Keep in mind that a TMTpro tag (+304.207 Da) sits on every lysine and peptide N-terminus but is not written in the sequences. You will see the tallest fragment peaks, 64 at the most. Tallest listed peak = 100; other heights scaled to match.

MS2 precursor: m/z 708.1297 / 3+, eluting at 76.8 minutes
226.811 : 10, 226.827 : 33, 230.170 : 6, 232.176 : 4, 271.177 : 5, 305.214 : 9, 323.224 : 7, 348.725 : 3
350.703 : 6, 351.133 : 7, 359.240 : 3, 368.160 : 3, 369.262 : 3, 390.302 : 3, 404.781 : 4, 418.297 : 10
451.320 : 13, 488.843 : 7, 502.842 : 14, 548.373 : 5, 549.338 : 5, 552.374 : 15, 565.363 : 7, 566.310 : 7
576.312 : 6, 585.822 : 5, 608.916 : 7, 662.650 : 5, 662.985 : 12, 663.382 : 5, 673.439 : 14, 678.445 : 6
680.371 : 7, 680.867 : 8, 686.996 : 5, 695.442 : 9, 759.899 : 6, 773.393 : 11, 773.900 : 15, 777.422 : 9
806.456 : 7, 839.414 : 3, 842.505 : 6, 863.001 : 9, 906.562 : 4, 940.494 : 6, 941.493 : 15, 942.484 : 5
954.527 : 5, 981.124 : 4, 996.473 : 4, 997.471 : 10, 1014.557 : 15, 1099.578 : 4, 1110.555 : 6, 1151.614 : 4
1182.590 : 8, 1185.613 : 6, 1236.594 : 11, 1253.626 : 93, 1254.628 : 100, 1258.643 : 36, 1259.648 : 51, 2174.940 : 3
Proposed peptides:
#1 KAPVVIEVLNK 0.90
PTMs: only the fixed ones | Formula: C80[13C]21H175N17[15N]6O24 | Calculated monoisotopic mass: 2121.3707 Da | Error: -1.6 ppm | Explained intensity: 13% | Bond coverage: 9 of 10 | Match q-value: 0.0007 | Source protein: Activator of Hsp90 ATPase homologue 1/2-like C-terminal domain-containing protein (Bd3635, Q6MHB5) | Position in protein: 4-14 | Organism: Bdellovibrio bacteriovorus | Order not fixed by the main ion series: P3-V4
Peak assignments: 552.374 -> b5++, 502.842 -> b4++, 673.439 -> b7++, 451.320 -> y1+, 305.214 -> cleaved tag, 565.363 -> y2+, 608.916 -> b6++, 678.445 -> y3+, 906.562 -> y5+, 404.781 -> b2++, 369.262 -> b1++
Looks chimeric with: ERAPELMIDGEMHGDAALVEAIR/4 at m/z 707.61, with 359.240 -> y3+, 842.505 -> y8+, 1014.557 -> y10+, 1151.614 -> y11+

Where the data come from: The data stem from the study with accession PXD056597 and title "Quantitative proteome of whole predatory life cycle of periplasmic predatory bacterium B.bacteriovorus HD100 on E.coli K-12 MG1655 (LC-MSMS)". The sample under study is from Bdellovibrio bacteriovorus HD100. Conditions of this sample: strain: HD100 and K-12 MG1655; material: cell pellet; genotype: wild type; medium: Ca/HEPES buffer. Proteins were digested with trypsin. Acquisition instrument: Orbitrap Fusion Lumos.